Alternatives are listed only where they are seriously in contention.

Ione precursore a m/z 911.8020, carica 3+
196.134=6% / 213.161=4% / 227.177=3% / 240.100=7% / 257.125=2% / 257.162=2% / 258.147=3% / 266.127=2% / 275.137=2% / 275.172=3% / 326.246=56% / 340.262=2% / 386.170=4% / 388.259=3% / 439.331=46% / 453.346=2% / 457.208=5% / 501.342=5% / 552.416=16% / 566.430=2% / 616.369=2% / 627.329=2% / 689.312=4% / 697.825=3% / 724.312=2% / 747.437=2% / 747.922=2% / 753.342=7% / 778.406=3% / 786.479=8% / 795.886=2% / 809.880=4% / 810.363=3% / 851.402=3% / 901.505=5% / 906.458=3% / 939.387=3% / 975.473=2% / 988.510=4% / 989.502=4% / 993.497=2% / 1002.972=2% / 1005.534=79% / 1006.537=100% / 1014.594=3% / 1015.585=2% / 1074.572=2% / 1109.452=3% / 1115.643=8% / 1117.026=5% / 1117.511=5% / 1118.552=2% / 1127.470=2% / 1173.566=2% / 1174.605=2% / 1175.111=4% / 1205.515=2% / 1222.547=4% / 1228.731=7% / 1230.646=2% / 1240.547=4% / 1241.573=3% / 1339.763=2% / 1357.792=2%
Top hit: [+42.0106]-SQQAESHESTIHQITLDGLDLLQK
Estimated confidence: near certain
Formula: C116H189N33O43
Explained intensity: 24%
Backbone bonds with an ion: 17 of 23
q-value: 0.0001
Protein: Methyltransferase domain-containing protein (IscW_ISCW003481, B7PH35)
Protein positions: 2-25
Measured neutral mass: 2732.384 Da
Annotation: 240.100 b2-H2O; 257.162 y2-H2O; 258.147 y2-NH3; 275.172 y2; 386.170 b3; 388.259 y3; 457.208 b4; 501.342 y4; 616.369 y5; 689.312 b12 2+; 747.437 y13 2+; 753.342 b13 2+; 786.479 y7; 809.880 b14 2+; 851.402 b15-H2O 2+; 901.505 y8; 939.387 b8; 1002.972 b18 2+; 1014.594 y9; 1074.572 y19 2+; 1109.452 b10-H2O; 1115.643 y10; 1117.026 b20 2+; 1127.470 b10; 1173.566 b21 2+; 1174.605 y21 2+; 1175.111 y21 2+ 13C; 1222.547 b11-H2O; 1228.731 y11; 1240.547 b11; 1339.763 y12-NH3

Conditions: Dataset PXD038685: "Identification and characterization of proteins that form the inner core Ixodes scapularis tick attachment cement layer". The study's record names Ixodes scapularis and Oryctolagus cuniculus. Experimental condition: extract: urea protein extract, trypsin digest. The digest was prepared with trypsin. Acquired on Q Exactive HF.